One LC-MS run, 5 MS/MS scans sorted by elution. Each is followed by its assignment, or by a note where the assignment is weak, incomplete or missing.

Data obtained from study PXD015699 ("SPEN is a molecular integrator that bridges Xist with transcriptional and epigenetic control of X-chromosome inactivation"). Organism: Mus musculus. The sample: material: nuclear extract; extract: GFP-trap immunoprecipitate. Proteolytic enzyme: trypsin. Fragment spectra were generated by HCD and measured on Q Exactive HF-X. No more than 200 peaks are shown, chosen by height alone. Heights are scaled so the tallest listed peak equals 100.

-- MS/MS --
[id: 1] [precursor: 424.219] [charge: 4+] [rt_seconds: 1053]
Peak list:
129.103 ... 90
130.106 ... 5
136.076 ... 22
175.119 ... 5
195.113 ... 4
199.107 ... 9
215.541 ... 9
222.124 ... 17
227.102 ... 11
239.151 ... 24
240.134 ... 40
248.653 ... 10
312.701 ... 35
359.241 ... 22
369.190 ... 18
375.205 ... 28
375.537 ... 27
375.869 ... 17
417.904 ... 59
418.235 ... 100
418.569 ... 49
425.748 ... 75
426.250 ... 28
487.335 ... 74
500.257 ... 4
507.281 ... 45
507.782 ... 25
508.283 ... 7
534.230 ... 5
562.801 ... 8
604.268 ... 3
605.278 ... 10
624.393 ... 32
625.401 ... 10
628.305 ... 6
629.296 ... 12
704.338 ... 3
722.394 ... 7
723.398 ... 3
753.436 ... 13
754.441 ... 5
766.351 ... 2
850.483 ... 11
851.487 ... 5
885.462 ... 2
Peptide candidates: not identified

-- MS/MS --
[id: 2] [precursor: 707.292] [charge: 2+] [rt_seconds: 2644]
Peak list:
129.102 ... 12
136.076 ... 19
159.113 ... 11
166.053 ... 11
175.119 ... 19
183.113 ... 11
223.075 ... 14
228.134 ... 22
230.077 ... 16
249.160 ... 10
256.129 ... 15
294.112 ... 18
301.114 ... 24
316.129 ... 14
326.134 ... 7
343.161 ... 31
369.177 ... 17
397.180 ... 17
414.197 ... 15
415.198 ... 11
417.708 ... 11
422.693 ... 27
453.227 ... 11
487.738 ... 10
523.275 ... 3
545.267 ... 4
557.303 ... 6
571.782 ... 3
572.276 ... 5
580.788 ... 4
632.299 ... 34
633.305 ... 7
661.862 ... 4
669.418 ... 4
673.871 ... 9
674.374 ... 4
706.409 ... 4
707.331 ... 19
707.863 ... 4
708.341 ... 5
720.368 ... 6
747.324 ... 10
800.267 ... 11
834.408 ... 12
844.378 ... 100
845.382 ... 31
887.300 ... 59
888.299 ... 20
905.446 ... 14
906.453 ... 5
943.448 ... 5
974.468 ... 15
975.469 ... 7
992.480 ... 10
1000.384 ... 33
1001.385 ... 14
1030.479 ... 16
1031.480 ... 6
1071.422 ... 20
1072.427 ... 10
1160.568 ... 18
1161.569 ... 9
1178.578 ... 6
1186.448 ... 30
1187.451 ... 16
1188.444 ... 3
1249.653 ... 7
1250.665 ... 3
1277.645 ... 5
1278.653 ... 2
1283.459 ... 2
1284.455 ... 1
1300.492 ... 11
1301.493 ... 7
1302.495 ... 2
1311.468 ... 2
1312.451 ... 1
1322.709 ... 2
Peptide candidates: no peptide assigned
Seems to contain ions of: ALRTDYNASVSVPDSSGPER (3+), giving 175.119 (y1); 545.267 (y5); 557.303 (b5); 632.299 (y6); 720.368 (b6); 747.324 (y7); 834.408 (b7); 844.378 (y8); 905.446 (b8); 943.448 (y9); 992.480 (b9); 1030.479 (y10); 1178.578 (b11); 1277.645 (b12)

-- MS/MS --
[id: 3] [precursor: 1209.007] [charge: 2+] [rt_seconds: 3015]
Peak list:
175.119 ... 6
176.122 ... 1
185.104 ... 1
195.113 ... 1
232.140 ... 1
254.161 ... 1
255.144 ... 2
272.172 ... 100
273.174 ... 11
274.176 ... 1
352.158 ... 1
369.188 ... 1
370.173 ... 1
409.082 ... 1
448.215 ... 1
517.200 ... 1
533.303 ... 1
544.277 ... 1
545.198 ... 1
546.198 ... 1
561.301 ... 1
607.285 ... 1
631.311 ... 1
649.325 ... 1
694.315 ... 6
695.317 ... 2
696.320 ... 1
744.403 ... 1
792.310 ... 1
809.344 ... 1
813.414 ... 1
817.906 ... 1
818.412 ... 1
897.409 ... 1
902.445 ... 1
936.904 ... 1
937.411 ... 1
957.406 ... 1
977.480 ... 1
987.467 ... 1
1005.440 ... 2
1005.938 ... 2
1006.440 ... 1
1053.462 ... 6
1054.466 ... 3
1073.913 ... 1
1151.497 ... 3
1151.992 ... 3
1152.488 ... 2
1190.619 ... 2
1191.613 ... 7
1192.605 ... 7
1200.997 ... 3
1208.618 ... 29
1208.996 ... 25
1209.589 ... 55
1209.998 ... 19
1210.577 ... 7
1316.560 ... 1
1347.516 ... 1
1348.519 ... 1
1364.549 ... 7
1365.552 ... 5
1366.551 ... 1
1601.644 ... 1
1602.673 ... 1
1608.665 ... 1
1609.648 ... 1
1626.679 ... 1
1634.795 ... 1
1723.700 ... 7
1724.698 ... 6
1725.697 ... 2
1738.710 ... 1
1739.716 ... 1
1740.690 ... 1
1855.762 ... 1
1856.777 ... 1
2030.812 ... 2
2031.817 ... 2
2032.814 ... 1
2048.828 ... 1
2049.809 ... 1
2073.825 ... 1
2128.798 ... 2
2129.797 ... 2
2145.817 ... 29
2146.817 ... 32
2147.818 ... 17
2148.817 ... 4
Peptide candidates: unidentified

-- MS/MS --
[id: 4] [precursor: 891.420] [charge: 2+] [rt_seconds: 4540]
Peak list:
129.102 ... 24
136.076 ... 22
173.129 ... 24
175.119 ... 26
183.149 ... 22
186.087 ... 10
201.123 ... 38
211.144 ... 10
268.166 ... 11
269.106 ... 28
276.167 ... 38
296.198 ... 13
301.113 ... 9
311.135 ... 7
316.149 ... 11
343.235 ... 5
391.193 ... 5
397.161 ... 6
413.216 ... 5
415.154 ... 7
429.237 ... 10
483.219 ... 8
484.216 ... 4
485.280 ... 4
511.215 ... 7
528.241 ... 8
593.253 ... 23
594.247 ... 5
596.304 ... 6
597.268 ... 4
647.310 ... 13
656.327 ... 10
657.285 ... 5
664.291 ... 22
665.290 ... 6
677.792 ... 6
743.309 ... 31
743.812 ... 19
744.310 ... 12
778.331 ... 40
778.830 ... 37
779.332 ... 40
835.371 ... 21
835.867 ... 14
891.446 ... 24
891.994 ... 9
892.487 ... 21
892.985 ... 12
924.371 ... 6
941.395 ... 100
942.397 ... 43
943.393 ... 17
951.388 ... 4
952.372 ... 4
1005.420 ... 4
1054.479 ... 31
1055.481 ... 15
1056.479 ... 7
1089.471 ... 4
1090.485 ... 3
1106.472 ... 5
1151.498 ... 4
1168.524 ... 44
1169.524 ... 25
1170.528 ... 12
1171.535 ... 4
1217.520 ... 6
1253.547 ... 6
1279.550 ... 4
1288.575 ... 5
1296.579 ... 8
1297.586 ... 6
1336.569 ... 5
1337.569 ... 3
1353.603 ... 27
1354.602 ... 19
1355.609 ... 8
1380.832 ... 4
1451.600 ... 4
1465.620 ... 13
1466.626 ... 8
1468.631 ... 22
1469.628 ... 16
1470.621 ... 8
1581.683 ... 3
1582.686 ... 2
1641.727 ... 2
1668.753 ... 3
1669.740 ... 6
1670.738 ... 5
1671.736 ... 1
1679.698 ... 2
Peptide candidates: not identified

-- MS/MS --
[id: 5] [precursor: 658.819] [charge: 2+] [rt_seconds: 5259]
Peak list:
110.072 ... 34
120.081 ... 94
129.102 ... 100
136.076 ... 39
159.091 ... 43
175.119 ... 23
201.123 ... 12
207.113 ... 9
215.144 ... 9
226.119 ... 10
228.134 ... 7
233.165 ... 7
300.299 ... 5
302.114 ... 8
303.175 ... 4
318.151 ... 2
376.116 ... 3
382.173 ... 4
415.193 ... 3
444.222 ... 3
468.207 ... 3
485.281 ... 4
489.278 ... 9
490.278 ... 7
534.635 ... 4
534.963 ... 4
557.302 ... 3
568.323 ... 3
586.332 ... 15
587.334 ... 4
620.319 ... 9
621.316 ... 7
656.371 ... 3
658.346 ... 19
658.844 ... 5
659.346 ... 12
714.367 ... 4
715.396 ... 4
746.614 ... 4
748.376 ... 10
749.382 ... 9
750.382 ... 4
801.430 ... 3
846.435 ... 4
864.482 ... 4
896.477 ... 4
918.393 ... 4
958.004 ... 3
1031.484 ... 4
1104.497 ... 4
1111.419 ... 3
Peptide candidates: no confident match